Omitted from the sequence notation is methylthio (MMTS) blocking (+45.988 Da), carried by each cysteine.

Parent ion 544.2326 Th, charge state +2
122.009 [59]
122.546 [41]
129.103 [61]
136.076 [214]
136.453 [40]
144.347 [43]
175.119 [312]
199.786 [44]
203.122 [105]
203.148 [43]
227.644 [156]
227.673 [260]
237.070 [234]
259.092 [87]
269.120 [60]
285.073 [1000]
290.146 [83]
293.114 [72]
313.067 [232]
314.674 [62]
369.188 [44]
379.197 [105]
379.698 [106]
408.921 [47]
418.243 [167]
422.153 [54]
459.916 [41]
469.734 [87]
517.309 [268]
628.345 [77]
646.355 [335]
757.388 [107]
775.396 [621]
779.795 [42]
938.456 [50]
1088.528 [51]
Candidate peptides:
- CYEEVKDR: 0.99
Mods: only the fixed ones; Calculated monoisotopic mass: 1086.4474 Da; Error: +3.0 ppm; Explained intensity: 74%; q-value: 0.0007; Protein match: Cofilin-1 (CFL1, P23528); Position in protein: 139-146; Taxon: Homo sapiens; Observed mass: 1086.451 Da
Fragment matches: 285.073 (a2), 775.396 (y6), 646.355 (y5), 175.119 (y1), 517.309 (y4), 313.067 (b2), 136.076 (Imm-Y), 418.243 (y3), 757.388 (y6-H2O), 379.197 (y6-H2O 2+), 259.092 (int. EE), 469.734 (y7 2+), 290.146 (y2), 628.345 (y5-H2O), 293.114 (int. YE), 314.674 (y5-H2O 2+), 122.009 (a1), 422.153 (int. YEE), 938.456 (y7)

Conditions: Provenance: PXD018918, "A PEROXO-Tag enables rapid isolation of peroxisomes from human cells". Organism(s): Homo sapiens. The study introduces a peroxisome-targeted 3XHA epitope tag (PEROXO-Tag) and an anti-HA immunoprecipitation workflow for rapid isolation of peroxisomes from HEK293T cells, characterised by proteomics. Experimental condition: strain: HEK293T; material: whole-cell lysate; extract: none (whole-cell digest); pool: Control-PEROXO and HA-PEROXO cells combined, high pH fractionated. The digestion used trypsin. Source instrument: Q Exactive HF-X.